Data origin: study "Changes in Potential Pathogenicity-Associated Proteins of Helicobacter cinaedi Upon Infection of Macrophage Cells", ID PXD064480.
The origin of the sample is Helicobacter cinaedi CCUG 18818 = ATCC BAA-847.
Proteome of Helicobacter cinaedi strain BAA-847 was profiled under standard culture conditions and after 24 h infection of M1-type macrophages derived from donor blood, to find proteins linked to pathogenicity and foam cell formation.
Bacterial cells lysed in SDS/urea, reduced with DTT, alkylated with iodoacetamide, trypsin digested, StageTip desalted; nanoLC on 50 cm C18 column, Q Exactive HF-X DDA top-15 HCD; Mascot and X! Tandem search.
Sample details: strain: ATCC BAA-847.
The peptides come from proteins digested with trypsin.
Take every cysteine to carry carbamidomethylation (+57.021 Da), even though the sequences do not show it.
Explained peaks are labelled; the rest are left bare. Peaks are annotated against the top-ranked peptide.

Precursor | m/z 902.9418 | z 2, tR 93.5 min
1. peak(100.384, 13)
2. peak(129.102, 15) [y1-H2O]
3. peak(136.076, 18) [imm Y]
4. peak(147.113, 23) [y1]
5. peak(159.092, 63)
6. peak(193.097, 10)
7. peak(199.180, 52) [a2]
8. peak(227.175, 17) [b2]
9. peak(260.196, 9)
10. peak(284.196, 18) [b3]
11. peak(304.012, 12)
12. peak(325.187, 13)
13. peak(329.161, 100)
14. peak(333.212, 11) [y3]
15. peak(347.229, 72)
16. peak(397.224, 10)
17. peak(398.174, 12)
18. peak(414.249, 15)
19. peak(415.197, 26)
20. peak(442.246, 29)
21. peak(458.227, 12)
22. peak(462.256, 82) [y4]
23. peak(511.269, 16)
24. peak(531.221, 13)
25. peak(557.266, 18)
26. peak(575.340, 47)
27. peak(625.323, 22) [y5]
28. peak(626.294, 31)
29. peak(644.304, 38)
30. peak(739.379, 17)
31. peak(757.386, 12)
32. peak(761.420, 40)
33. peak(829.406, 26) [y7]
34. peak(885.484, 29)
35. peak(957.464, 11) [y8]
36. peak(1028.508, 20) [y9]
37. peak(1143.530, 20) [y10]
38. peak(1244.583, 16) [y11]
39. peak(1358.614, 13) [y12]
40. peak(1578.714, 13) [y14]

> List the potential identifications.
- IIGYNTDAQGFYESVK (confidence 0.99)

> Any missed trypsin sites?
No missed cleavages.

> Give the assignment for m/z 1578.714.
At m/z 1578.714: y14, corresponding to the last 14 residues (GYNTDAQGFYESVK), charge 1+.